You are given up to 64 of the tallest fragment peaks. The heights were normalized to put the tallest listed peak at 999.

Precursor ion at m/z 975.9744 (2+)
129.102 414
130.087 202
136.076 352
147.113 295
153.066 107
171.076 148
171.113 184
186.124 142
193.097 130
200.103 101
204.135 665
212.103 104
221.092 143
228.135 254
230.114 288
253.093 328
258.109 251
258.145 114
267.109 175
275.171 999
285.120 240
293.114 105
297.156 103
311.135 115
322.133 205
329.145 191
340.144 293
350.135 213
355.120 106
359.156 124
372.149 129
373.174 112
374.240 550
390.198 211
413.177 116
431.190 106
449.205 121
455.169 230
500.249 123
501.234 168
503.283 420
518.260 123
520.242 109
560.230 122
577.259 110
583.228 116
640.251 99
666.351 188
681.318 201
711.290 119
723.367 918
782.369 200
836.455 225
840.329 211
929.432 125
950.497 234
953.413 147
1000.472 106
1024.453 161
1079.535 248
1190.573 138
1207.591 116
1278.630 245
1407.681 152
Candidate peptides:
- IGGSTQEAQENIGYEVAGK [99%]
Mods: none
Molecular formula: C82H131N23O32
Cleavages seen: 15 of 18
Protein's organism: Proteus mirabilis
Measured neutral mass: 1949.934 Da
Specificity: one end was not made by the enzyme
Peak assignments: y1 (147.113), y2 (204.135), y3 (275.171), y4 (374.240), y5 (503.283), y6 (666.351), y7 (723.367), y8 (836.455), y9 (950.497), y10 (1079.535), y11 (1207.591), y12 (1278.630), y13 (1407.681), b2 (171.113), b3 (228.135), y1-H2O (129.102), y1-NH3 (130.087), y2-H2O (186.124), y3-NH3 (258.145), y11-NH3 (1190.573), b4-H2O (297.156), int GY-CO (193.097), int AQ (200.103), int TQ-H2O (212.103), int GY (221.092), int TQ (230.114), int QE (258.109), int YE (293.114), int QEA-H2O (311.135), int QEA (329.145), int GYE (350.135), int TQE (359.156), int QEN (372.149), int GYEV (449.205), imm(Y) (136.076)

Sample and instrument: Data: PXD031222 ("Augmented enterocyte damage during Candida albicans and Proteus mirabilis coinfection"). The study covers Candida albicans and Proteus mirabilis HI4320. Sample conditions: strain: HI4320; medium: KBM cell culture medium; treatment: none (unconditioned medium); time: 5 h. Digestion: trypsin. Spectrometer: Q Exactive HF.